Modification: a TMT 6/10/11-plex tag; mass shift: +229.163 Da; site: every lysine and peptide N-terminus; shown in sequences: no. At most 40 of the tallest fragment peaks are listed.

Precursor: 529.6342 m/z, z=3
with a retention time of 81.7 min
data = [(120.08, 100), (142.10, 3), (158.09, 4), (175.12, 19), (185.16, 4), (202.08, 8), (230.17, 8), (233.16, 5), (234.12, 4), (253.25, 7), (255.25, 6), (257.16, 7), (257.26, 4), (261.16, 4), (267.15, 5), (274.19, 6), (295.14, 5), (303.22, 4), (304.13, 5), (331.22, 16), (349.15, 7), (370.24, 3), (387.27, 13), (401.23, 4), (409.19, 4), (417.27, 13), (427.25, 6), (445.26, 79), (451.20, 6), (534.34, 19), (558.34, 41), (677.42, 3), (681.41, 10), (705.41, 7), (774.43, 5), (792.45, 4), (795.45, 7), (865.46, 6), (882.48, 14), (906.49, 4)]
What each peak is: 175.12 (y1 +R); 274.19 (y2 +V); 387.27 (y3 +L); 534.34 (y4 +F); 681.41 (y5 +F); 795.45 (y6 +N); 882.48 (y7 +S); 331.22 (b1 +T); 445.26 (b2 +N); 558.34 (b3 +I); 705.41 (b4 +F); 792.45 (b5 +S); 906.49 (b6 +N); 158.09 (y1-NH3); 257.16 (y2-NH3); 370.24 (y3-NH3); 865.46 (y7-NH3); 427.25 (b2-H2O); 774.43 (b5-H2O); 303.22 (a1); 417.27 (a2); 677.42 (a4); 202.08 (internal SN); 233.16 (internal IF-CO); 261.16 (internal IF); 267.15 (internal FF-CO); 295.14 (internal FF); 349.15 (internal FSN); 409.19 (internal NFF); 120.08 (imm(F)); 230.17 (intact tag)
Call: TNIFSNFFLVR (firm, 99%)
Modified residues: only the fixed ones; Elemental formula: C73[13C]4H116N17[15N]O18; Monoisotopic mass: 1585.8820 Da; Matched intensity: 91%; Source protein: NADPH-dependent aldehyde reductase 1 (KIW84_040221, A0A9D4X4R2); Species: Pisum sativum; Precursor neutral mass: 1585.881 Da

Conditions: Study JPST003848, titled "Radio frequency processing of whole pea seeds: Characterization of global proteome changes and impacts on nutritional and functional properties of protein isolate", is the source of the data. Species: Lathyrus oleraceus subsp. oleraceus. Conditions of this sample: material: seed protein isolate. The digesting enzyme was trypsin. Data acquired on Q Exactive.